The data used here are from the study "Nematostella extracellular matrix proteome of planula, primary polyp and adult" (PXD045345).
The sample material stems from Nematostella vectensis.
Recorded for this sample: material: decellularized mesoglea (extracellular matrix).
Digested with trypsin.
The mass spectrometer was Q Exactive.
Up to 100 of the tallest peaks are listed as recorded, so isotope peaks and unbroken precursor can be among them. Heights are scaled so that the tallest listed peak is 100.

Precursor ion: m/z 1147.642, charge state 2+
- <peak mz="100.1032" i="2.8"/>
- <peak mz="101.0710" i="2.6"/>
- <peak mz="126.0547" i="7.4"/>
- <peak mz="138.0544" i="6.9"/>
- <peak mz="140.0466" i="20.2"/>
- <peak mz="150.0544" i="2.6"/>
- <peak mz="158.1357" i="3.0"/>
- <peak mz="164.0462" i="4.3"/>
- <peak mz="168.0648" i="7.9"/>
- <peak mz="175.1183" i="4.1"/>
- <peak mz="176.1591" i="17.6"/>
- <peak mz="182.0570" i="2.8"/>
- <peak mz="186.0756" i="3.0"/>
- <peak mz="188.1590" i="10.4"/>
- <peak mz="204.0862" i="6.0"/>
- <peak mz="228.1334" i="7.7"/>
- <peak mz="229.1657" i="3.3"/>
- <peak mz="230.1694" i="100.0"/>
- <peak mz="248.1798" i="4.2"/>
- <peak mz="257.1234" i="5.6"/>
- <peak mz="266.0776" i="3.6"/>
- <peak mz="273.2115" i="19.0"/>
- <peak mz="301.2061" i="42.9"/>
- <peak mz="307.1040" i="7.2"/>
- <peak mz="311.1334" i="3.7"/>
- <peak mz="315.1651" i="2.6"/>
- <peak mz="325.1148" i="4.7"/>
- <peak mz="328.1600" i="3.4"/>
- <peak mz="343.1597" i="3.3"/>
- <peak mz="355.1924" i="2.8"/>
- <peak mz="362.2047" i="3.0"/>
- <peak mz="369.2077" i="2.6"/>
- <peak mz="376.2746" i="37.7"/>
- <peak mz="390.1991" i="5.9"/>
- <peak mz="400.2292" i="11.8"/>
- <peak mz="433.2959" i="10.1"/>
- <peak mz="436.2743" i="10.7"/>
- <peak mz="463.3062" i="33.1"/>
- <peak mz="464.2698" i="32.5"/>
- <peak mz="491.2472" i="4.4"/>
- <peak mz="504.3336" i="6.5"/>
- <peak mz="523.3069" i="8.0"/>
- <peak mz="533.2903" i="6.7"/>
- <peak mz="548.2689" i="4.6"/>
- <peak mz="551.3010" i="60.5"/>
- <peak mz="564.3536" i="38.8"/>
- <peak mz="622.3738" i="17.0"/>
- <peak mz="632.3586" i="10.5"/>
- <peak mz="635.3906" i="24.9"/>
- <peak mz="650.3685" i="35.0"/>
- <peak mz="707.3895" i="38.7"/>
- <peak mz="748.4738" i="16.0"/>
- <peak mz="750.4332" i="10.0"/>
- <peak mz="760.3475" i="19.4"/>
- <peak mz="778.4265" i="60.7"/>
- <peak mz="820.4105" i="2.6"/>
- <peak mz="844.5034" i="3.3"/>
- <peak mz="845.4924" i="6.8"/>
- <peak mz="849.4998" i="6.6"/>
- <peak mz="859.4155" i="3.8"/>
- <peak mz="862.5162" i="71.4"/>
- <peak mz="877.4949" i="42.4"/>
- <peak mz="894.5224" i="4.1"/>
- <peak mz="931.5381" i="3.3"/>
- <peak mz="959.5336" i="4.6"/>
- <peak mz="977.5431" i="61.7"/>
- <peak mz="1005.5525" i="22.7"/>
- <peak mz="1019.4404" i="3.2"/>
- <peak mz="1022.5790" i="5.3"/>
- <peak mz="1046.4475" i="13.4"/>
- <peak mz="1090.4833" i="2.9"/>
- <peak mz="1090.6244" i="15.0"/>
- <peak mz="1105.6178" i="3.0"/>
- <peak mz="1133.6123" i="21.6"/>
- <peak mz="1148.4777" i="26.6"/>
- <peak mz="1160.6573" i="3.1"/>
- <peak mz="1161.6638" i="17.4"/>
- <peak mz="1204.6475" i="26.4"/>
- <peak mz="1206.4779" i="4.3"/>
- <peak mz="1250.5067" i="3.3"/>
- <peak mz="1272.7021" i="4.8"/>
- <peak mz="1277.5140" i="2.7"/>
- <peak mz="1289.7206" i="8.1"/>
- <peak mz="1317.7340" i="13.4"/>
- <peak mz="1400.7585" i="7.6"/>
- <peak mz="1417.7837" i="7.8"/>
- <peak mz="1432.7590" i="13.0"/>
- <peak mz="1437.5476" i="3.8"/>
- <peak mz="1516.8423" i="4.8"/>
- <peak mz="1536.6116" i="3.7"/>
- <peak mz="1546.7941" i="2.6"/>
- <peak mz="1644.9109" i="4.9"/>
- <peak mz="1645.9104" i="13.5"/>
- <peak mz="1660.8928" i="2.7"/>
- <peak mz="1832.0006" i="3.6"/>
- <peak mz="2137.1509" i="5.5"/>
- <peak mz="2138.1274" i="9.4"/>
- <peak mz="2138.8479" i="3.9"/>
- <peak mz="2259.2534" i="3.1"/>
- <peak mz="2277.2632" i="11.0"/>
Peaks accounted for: 376.2746 -> y(1) +K[TMT6plex], 463.3062 -> y(2) +S, 564.3536 -> y(3) +T, 635.3906 -> y(4) +A, 748.4738 -> y(5) +L, 862.5162 -> y(6) +N, 977.5431 -> y(7) +N[Deamidated], 1090.6244 -> y(8) +I, 1161.6638 -> y(9) +A, 1289.7206 -> y(10) +Q, 1417.7837 -> y(11) +Q, 1516.8423 -> y(12) +V, 1644.9109 -> y(14) +GA, 301.2061 -> b(1) +[TMT6plex]-A, 464.2698 -> b(2) +Y, 551.3010 -> b(3) +S, 650.3685 -> b(4) +V, 707.3895 -> b(5) +G, 778.4265 -> b(6) +A, 877.4949 -> b(7) +V, 1005.5525 -> b(8) +Q, 1133.6123 -> b(9) +Q, 1204.6475 -> b(10) +A, 1317.7340 -> b(11) +I, 1432.7590 -> b(12) +N[Deamidated], 1546.7941 -> b(13) +N, 844.5034 -> y(6)-18, 845.4924 -> y(6)-17, 959.5336 -> y(7)-18, 1272.7021 -> y(10)-17, 1400.7585 -> y(11)-17, 533.2903 -> b(3)-18, 632.3586 -> b(4)-18, 273.2115 -> a(1), 436.2743 -> a(2), 523.3069 -> a(3), 622.3738 -> a(4), 750.4332 -> a(6), 849.4998 -> a(7), 1105.6178 -> a(9), 228.1334 -> internal-VQ, 257.1234 -> internal-QQ, 315.1651 -> internal-SVGA, 328.1600 -> internal-QQA, 343.1597 -> internal-IN[Deamidated]N, 101.0710 -> imm. Q, 230.1694 -> cleaved tag
First choice: [TMT6plex]-AYSVGAVQQAIN[Deamidated]NLATSK[TMT6plex] - firm, 99%
PTMs: a TMT 6/10/11-plex tag on the N-terminus, deamidation on N12 and a TMT 6/10/11-plex tag on K18
Molecular formula: C95[13C]8H170N24[15N]2O32
Theoretical neutral mass: 2293.2684 Da
Backbone bonds with an ion: 17 of 17
From protein: Uncharacterized protein (NEMVEDRAFT_v1g207295, A7S5X4)
Position in protein: 333-350
Precursor neutral mass: 2293.269 Da
Order taken from the database: none